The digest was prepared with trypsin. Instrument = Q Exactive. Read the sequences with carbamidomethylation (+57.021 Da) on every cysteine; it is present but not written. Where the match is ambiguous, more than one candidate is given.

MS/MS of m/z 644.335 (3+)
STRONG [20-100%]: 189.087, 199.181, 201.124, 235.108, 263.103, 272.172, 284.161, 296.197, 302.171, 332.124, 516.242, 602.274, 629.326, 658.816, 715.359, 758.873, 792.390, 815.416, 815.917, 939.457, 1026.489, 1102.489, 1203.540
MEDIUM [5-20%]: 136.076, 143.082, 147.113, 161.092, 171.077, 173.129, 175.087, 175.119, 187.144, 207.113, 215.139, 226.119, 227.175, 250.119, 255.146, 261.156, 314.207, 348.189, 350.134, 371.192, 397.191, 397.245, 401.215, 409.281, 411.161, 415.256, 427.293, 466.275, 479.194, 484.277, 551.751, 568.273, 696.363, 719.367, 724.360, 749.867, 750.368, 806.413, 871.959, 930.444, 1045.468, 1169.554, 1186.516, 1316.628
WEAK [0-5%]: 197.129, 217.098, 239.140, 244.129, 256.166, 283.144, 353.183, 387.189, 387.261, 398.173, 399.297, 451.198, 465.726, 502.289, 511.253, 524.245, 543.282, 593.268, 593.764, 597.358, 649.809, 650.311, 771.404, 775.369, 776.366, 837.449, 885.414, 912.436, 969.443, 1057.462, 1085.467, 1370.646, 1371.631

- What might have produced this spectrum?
  STLLSLITGDHPQGYSNK
Posterior probability: 99%
Alternatives: nothing close

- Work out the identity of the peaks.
    284.16 b_3-H2O
  758.87 y_14²⁺
  602.27 y_11²⁺
  658.82 y_12²⁺
  1203.54 y_11
  815.92 y_15²⁺ 13C
  189.09 b_2
  302.17 b_3
  201.12 LS internal
  815.42 y_15²⁺
  715.36 y_13²⁺
  1102.49 y_10
  199.18 LL-CO internal
  296.20 LLS-H2O internal
  173.13 LS-CO internal
  314.21 LLS internal
  161.09 a_2
  171.08 b_2-H2O
  348.19 y_3
  136.08 imm(Y)
  568.27 y_5
  551.75 y_10²⁺
  147.11 y_1
  930.44 y_8
  227.18 LL internal
  261.16 y_2
  871.96 y_16²⁺
  215.14 TL internal
  1316.63 y_12
  750.37 y_14-H2O²⁺ 13C
  484.28 b_5-H2O
  187.14 TL-CO internal
  415.26 b_4
  749.87 y_14-H2O²⁺
  1186.52 y_11-NH3
  806.41 y_15-H2O²⁺
  397.25 b_4-H2O
  427.29 LLSL internal
  226.12 PQ internal
  411.16 TGDH internal
  1045.47 y_9
  593.76 y_11-NH3²⁺
  465.73 y_8²⁺
  650.31 y_12-H2O²⁺ 13C
  283.14 PQG internal
  244.13 y_2-NH3
  387.26 a_4
  776.37 y_7-NH3
  649.81 y_12-H2O²⁺
  593.27 y_11-H2O²⁺
  511.25 y_4
  1085.47 y_10-NH3
  775.37 y_7-H2O
  502.29 b_5
  912.44 y_8-H2O
  597.36 b_6-H2O
  387.19 ITGD internal
  197.13 TL-H2O internal
Another precursor seems to contribute: DFSFYLDEPR, 2+, precursor 644.80. Ions: y_1 175.12, b_2 263.10, y_2 272.17, b_3 350.13, y_3 401.22, y_4 516.24, y_5 629.33, y_6 792.39, y_7 939.46, y_8 1026.49